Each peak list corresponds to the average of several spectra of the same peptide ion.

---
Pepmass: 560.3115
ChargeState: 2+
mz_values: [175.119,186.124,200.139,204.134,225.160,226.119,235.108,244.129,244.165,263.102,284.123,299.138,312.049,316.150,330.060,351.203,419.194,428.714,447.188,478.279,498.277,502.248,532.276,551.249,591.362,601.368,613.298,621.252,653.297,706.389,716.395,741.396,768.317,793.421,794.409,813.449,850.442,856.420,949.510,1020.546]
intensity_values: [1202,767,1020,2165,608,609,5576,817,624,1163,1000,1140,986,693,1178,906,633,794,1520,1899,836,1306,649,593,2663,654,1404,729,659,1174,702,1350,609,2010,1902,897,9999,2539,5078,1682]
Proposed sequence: VAVGSDLGVFR - secure, 99%
Modified residues: none
Molecular formula: C50H82N14O15
Theoretical neutral mass: 1118.6084 Da
Bonds covered: 8 of 10
From protein: 5-keto-4-deoxy-D-glucarate aldolase (garL, P23522)
Protein positions: 234-244
Order not shown by the fragments: G8-F10
Assigned peaks:
- 175.119: y1
- 226.119: VGS-H2O internal
- 244.129: VGS internal
- 316.150: SDL internal
- 478.279: y4
- 591.362: y5
- 706.389: y6
- 793.421: y7
- 850.442: y8
- 949.510: y9
- 1020.546: y10

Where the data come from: Species: Escherichia coli. Peptides were fragmented with HCD.